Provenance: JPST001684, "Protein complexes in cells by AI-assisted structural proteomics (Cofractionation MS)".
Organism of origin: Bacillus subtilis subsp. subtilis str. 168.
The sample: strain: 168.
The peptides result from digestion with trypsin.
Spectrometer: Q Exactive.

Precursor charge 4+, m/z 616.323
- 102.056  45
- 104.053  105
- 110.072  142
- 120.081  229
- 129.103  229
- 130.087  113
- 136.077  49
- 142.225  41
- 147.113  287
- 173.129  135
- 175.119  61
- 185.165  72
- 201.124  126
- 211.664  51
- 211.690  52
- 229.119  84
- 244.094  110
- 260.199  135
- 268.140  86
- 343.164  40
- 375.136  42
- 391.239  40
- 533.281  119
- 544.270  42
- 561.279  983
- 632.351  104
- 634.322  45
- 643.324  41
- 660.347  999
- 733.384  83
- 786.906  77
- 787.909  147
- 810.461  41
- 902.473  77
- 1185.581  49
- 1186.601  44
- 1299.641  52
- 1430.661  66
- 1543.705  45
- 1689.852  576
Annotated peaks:
147.113	y1 +K
260.199	y2 +I
391.239	y3 +M
634.322	y5 +EN
733.384	y6 +V
787.909	y13++
1689.852	y14 +D
561.279	b4
660.347	b5 +V
129.103	y1-H2O
130.087	y1-NH3
268.140	b2-NH3
643.324	b5-NH3
533.281	a4
632.351	a5
201.124	int. EV-CO
229.119	int. EV
244.094	int. EN
343.164	int. VEN
375.136	int. ENM
102.056	immonium E
104.053	immonium M
120.081	immonium F
Top candidate: QRFEVIDSENLREIVENMIK
P(correct): 0.90
Calculated mass: 2461.2635 Da; Intensity explained: 81%; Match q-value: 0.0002; From protein: Protein translocase subunit SecA (secA, P28366); Position in protein: 613-632; Organism: Bacillus subtilis